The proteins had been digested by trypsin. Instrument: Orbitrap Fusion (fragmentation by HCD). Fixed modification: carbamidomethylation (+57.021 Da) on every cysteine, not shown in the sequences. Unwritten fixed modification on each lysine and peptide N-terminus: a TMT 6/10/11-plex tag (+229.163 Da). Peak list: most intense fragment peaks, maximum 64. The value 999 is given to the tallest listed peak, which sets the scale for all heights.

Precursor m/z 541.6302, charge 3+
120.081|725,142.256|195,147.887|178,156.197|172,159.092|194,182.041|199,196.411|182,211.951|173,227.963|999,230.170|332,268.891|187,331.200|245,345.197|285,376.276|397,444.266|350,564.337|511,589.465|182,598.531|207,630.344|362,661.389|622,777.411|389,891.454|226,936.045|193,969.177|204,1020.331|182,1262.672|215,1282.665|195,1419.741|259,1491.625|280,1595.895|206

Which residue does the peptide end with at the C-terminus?
It is lysine (K).

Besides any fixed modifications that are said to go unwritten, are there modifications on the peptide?
No, nothing to report.

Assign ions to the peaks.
[(376.28, "y1 +K"), (564.34, "y3 +GM"), (661.39, "y4 +P"), (331.20, "y4++"), (345.20, "b1 +D"), (444.27, "b2 +V"), (630.34, "b3 +W"), (777.41, "b4 +F"), (891.45, "b5 +N"), (120.08, "F immonium"), (159.09, "W immonium"), (230.17, "tag ion")]

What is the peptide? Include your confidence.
{"DVWFNAPGMK": "very strong"}

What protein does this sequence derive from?
NADH dehydrogenase [ubiquinone] 1 alpha subcomplex subunit 10, mitochondrial (ND-42, P91929), residues 372 to 381.

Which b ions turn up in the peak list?
b1, b2, b3, b4 and b5.